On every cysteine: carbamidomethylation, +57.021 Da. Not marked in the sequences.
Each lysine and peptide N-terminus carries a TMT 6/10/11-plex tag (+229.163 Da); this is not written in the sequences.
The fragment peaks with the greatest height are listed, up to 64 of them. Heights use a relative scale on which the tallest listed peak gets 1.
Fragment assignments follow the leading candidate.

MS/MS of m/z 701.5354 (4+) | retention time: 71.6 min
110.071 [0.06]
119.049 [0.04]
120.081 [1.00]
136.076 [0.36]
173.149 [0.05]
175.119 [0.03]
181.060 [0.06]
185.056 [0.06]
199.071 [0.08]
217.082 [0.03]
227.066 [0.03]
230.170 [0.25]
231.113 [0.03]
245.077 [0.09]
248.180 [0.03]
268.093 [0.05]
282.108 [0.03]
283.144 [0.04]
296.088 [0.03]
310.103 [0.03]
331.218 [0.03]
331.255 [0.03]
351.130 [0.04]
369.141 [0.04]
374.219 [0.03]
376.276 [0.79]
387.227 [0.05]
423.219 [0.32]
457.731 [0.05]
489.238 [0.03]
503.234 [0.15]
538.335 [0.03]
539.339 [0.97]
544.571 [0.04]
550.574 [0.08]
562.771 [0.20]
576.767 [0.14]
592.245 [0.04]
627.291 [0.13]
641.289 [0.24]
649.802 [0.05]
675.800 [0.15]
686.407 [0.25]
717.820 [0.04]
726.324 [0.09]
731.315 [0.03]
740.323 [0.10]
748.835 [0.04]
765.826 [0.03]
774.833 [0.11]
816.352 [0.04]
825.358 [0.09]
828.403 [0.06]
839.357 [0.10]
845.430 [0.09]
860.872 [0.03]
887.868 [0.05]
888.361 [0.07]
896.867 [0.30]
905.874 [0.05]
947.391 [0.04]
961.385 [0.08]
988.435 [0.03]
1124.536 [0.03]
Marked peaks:
y1+ +K: 376.276
y2+ +Y: 539.339
y3+ +F: 686.407
b1+ +T: 331.218
b5+: 845.430
b5++: 423.219
b6++ +C: 503.234
b7++ +F: 576.767
b8++ +E: 641.289
b5-NH3+: 828.403
b6-NH3+: 988.435
b9-H3PO4++: 675.800
b10-H3PO4++: 740.323
internal ED-CO: 217.082
internal ED-H2O: 227.066
internal ED: 245.077
imm(F): 120.081
imm(Y): 136.076
tag ion: 230.170
Candidate: TNREDCFES[Phospho]ES[Phospho]EDEFYK
Confidence in the match: 99%
Other candidates: n/a
Molecular formula: C107[13C]8H171N25[15N]2O48P2S
Precursor mass error: -1.8 ppm
Matched intensity: 66%
From protein: G-protein coupled receptor-associated sorting protein 2 (GPRASP2, Q96D09)
Protein positions: 320-336
Protein's organism: Homo sapiens
Neutral mass: 2802.112 Da
Residues the ladder does not order: N2-D5, S9-E14

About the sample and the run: The sample derives from Homo sapiens. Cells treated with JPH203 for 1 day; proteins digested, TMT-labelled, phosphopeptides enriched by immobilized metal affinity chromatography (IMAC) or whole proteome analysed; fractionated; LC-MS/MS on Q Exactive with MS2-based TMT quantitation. Recorded for this sample: strain: KKU-055; material: biliary tract cancer cells; extract: IMAC phosphopeptide enrichment. Proteolytic enzyme: trypsin. The instrument was Q Exactive.